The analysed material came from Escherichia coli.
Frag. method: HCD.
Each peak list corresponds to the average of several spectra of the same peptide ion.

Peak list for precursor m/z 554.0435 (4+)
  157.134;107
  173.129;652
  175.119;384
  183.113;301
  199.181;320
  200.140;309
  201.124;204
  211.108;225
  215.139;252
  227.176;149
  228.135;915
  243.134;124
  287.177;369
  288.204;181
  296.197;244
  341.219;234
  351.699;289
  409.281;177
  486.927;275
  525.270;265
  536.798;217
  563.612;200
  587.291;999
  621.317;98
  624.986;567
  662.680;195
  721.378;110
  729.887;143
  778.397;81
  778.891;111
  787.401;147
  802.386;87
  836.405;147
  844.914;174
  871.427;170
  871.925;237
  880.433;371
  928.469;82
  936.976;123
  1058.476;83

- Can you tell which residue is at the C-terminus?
  The residue is arginine (R).

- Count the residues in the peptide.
  Peptide length = 19 residues.

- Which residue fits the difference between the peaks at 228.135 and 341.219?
  Difference 113.084, in line with leucine or isoleucine (L/I) (residue mass 113.084).

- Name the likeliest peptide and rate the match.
  LNLLADDSLADRVDEIRER
Chance of being right: 0.99
Alternative assignments: none found

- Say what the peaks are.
  173.13 [int SL-CO], 175.12 [y(1)+], 183.11 [int SL-H2O], 199.18 [int LL-CO], 200.14 [a(2)+], 201.12 [int SL], 211.11 [b(2)-NH3+], 215.14 [int EI-CO], 227.18 [int LL], 228.14 [b(2)+], 243.13 [int EI], 287.18 [y(4)++], 341.22 [b(3)+], 351.70 [y(5)++], 486.93 [y(12)+++], 525.27 [y(13)+++], 536.80 [y(8)++], 563.61 [y(14)+++], 587.29 [y(15)+++], 621.32 [y(10)-NH3++], 624.99 [y(16)+++], 662.68 [y(17)+++], 721.38 [y(12)-NH3++], 729.89 [y(12)++], 778.40 [y(13)-H2O++], 778.89 [y(13)-NH3++], 787.40 [y(13)++], 836.41 [y(14)-NH3++], 844.91 [y(14)++], 871.43 [y(15)-H2O++], 871.93 [y(15)-NH3++], 880.43 [y(15)++], 928.47 [y(16)-NH3++], 936.98 [y(16)++]

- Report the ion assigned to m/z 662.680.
  Ion: y(17)+++. m/z: 662.680. Corresponds to the last 17 residues (LLADDSLADRVDEIRER), charge 3+.

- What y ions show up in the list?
  y1, y4, y5, y8, y12, y13, y14, y15, y16 and y17.

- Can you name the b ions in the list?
  b2 and b3.

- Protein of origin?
  Chromosome partition protein MukB (mukB, P22523), residues 883 to 901.